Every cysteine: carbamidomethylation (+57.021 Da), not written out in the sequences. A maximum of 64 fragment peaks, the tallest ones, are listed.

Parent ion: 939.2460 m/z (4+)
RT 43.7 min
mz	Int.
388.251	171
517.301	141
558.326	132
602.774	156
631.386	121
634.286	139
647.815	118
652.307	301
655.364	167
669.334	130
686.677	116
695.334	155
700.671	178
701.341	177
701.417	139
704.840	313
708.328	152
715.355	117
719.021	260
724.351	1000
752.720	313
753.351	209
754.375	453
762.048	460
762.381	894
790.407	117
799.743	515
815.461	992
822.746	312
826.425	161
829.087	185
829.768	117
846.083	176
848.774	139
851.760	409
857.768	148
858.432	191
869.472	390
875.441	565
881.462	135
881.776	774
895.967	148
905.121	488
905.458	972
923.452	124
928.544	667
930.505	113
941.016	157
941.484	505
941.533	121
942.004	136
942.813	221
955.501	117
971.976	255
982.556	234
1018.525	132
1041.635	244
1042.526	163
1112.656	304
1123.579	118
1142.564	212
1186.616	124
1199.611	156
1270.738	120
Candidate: RLIEELDIPVMHDDQHGTAIISSAALINALELAGK - strong
Formula: C164H273N45O53S | Precursor error: -5.9 ppm | Intensity explained: 50% | Bond coverage: 16 of 34 | Neutral mass: 3752.955 Da
Fragment annotation: y4 388.251 | y5 517.301 | b11^2+ 655.364 | b18^3+ 700.671 | y7 701.417 | b19^3+ 724.351 | b20^3+ 762.048 | b20^3+ iso1 762.381 | b21^3+ 799.743 | y8 815.461 | b23^3+ 857.768 | b7 869.472 | b24^3+ 881.462 | b25^3+ 905.121 | b25^3+ iso1 905.458 | y9 928.544 | b26^3+ 942.813 | b8 982.556 | b28^3+ 1018.525 | y10 1041.635 | y11 1112.656 | b20^2+ 1142.564 | y13 1270.738

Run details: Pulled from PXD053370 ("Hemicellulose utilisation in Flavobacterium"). Species sampled: Flavobacterium sp. F52. Sample conditions: strain: DSM2064 (UW101); material: whole cells; medium: minimal A medium with glucose. Enzyme: trypsin. Spectrometer: Orbitrap Fusion.